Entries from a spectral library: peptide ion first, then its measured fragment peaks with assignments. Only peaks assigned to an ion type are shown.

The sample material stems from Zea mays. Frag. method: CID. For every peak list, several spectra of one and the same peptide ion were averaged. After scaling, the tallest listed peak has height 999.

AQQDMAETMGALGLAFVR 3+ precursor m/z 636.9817
421.247	106	y3
492.284	237	y4
574.221	116	b5
605.368	180	y5
645.256	112	b6
662.388	999	y6
774.299	117	b7
775.469	324	y7
846.505	148	y8
857.331	108	b8-H2O
875.339	166	b8
903.529	470	y9
1034.564	87	y10
1063.404	71	b10
1134.442	77	b11
Confidence: very high

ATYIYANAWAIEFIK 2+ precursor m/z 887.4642
318.138	999	b3-H2O
336.149	652	b3
407.259	188	y3
421.237	395	a4
431.222	118	b4-H2O
449.232	670	b4
536.300	547	y4
584.298	205	a5
594.282	190	b5-H2O
612.294	358	b5
649.383	325	y5
655.333	152	a6
665.320	190	b6-H2O
683.330	262	b6
720.418	581	y6
780.348	126	b7-NH3
797.371	134	b7
801.414	152	y13(2+)
868.406	292	b8
878.946	120	precursor-NH3(2+)
906.495	740	y7
977.531	458	y8
1091.574	667	y9
1162.609	714	y10
1325.672	679	y11
Confidence: very high

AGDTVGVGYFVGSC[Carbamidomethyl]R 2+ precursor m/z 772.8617
244.089	57	b3
317.141	49	a4
327.124	174	b4-H2O
345.134	216	b4
416.207	190	a5
422.175	54	y3
426.191	243	b5-H2O
444.201	179	b5
473.228	61	a6
479.195	286	y4
483.211	135	b6-H2O
501.222	215	b6
572.295	140	a7
578.263	199	y5
582.280	173	b7-H2O
600.289	296	b7
639.301	65	b8-H2O
657.310	89	b8
725.330	331	y6
763.844	110	precursor-H2O(2+)
764.347	152	precursor-H2O(2+) iso1
820.372	72	b9
888.390	220	y7
945.411	999	y8
967.441	56	b10
1044.479	192	y9
1066.502	57	b11
1101.500	716	y10
1200.568	93	y11
1201.572	93	y11 iso1
Confidence: very high

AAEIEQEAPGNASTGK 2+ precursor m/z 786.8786
272.118	252	b3
385.204	265	b4
392.205	238	y4
463.241	113	y5
514.241	201	b5
577.286	90	y6
586.267	139	y12-NH3(2+)
594.763	90	y12(2+)
634.308	113	y7
642.300	252	b6
731.358	999	y8
743.344	95	a7
771.339	452	b7
777.863	239	precursor-H2O(2+)
802.396	541	y9
825.363	95	b8-NH3
842.378	295	b8
913.439	86	y10-H2O
931.435	205	y10
1042.469	71	y11-NH3
1043.457	62	y11-NH3 iso1
1059.489	231	y11
1171.507	74	y12-NH3
1188.539	256	y12
1189.535	304	y12 iso1
Confidence: very high

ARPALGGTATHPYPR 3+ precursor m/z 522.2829
435.228	78	y3
509.312	58	b5
516.269	62	precursor-H2O(3+)
528.757	37	y10(2+)
532.279	999	y4
566.332	53	b6
623.350	83	b7
669.339	212	y5
696.399	55	a8
706.385	65	b8-H2O
724.398	142	b8
767.440	126	a9
770.383	100	y6
795.435	172	b9
868.490	186	a10
878.470	166	b10-H2O
896.480	316	b10
1056.500	30	y10
Confidence: very high